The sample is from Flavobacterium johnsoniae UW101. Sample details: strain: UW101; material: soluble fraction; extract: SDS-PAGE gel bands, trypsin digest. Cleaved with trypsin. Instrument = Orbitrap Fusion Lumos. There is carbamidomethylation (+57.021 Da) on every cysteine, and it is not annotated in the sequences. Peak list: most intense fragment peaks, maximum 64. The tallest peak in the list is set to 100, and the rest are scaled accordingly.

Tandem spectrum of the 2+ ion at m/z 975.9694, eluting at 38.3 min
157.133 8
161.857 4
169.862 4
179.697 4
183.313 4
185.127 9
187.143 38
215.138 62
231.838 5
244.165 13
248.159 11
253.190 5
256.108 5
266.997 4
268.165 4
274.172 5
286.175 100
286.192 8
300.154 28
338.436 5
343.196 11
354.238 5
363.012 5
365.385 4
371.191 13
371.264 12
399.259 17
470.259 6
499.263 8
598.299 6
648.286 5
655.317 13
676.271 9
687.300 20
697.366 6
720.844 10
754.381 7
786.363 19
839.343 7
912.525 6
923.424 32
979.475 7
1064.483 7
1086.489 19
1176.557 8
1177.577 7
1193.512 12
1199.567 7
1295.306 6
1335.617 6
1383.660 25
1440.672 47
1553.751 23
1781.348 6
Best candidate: (+26)-ENKITYCEITGETPAAK - 0.35
Ions assigned:
mz,ion
470.259,y5-NH3
720.844,y13²⁺
1064.483,b8
1176.557,y11
1177.577,b9
1335.617,b11
1440.672,y13
1553.751,y14